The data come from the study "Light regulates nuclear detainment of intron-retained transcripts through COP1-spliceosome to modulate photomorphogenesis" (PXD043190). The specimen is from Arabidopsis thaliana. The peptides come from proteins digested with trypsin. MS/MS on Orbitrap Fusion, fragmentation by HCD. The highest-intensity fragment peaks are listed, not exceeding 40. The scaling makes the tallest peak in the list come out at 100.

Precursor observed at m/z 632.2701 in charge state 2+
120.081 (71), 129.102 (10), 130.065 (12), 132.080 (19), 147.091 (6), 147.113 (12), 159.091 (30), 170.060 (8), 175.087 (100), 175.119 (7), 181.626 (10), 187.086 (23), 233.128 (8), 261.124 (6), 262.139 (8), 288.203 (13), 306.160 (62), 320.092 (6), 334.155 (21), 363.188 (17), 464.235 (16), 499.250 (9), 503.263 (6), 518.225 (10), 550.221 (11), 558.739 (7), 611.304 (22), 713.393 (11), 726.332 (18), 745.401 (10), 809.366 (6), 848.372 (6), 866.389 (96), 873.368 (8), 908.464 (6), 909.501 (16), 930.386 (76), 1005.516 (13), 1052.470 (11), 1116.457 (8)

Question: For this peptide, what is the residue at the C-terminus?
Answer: Lysine [K].

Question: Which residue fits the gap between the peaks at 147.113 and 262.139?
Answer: The residue matching the gap of 115.026 is aspartate (D), residue mass 115.027.

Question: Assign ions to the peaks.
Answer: y1 +K 147.113; y2 +D 262.139; y3 +T 363.188; y4 +T 464.235; y5 +F 611.304; y5++ 306.160; y6 +D 726.332; y7 +M[+15.9949] 873.368; y8 +G 930.386; y9 +W 1116.457; y9++ 558.739; b2 +FW 334.155; y1-H2O 129.102; y7-CH4SO 809.366; y8-CH4SO 866.389; y9-CH4SO 1052.470; y9-NH3++ 550.221; internal-GM[+15.9949]D 320.092; Imm-F 120.081; Imm-W 159.091

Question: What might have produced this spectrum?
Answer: FWGM[+15.9949]DFTTDK (firm)

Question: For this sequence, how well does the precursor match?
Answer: Since the calculated m/z is 632.2712, the error works out to -1.7 ppm.

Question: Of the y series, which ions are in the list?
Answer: y1, y2, y3, y4, y5, y6, y7, y8 and y9.